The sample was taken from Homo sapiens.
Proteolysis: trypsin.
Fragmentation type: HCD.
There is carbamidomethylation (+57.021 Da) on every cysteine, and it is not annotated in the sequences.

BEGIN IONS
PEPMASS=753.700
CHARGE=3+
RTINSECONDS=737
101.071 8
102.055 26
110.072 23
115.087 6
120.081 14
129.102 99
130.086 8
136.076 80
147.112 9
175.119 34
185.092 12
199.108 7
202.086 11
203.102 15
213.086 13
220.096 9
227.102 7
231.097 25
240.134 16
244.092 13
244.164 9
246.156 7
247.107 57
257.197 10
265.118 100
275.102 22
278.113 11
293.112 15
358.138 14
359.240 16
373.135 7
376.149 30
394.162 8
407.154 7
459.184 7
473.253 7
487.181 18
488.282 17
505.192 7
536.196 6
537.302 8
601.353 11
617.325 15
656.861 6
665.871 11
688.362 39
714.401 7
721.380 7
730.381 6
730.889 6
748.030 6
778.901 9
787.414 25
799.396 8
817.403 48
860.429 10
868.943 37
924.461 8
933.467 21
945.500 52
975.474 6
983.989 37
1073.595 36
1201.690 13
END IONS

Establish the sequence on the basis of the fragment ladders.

Precursor at m/z 753.700 and 3+, hence neutral mass 2258.078 Da.

y ions: C-terminus first, starting mass water plus a proton (19.018):
y1 175.119: +156.101 = R
y2 246.156: +71.037 = A
y3 359.240: +113.084 = L/I
y4 488.282: +129.042 = E
y5 617.325: +129.043 = E
y6 688.362: +71.037 = A
y7 817.403: +129.041 = E
y8 945.500: +128.097 = K
y9 1073.595: +128.095 = K
y10 1201.690: +128.095 = K
Remainder from the last y ion to MH+: 1057.40 = a gap (residues unknown)

b ladder, starting at 1.007 for a proton, read from the N-terminus:
b2 293.112: +292.105 = possibly E + Y (order not shown)
b3 394.162: +101.050 = T

Given the precursor mass, the b ion at 394.162 and the y ion at 1201.690 break bonds that are 664.24 apart: a gap (residues unknown)

So far the sequence reads [gap 292.105]T[gap 664.24]KKKEAEELAR, with masses in place of the unread parts. L stands for leucine or isoleucine, which have the same mass.

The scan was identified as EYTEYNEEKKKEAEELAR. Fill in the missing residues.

Gap 292.105 -> EY (292.106)
Gap 664.24 -> EYNEE (664.234)
The peptide's calculated mass is 2258.070 Da.

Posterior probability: 99%
Annotation: 265.118 a2 | 136.076 imm Y | 945.500 y8 | 817.403 y7 | 688.362 y6 | 868.943 y14^2 | 983.989 y16^2 | 1073.595 y9 | 175.119 y1 | 376.149 b3-18 | 102.055 a1 | 787.414 y13^2 | 231.097 int(TE) | 275.102 b2-18 | 933.467 y15^2 | 488.282 y4 | 359.240 y3 | 203.102 int(TE-28) | 293.112 b2 | 617.325 y5 | 244.092 int(NE) | 1201.690 y10 | 213.086 int(TE-18) | 601.353 y10^2 | 665.871 y11^2 | 278.113 int(YN) | 860.429 y14-17^2 | 257.197 int(KK) | 778.901 y13-17^2 | 924.461 y15-18^2 | 394.162 b3 | 799.396 y7-18 | 537.302 y9^2 | 373.135 int(NEE) | 473.253 y8^2 | 505.192 b4-18 | 246.156 y2 | 407.154 int(EYN) | 721.380 y12-18^2 | 656.861 y11-18^2 | 975.474 y16-17^2 | 748.030 prec-17^3 | 536.196 int(EYNE)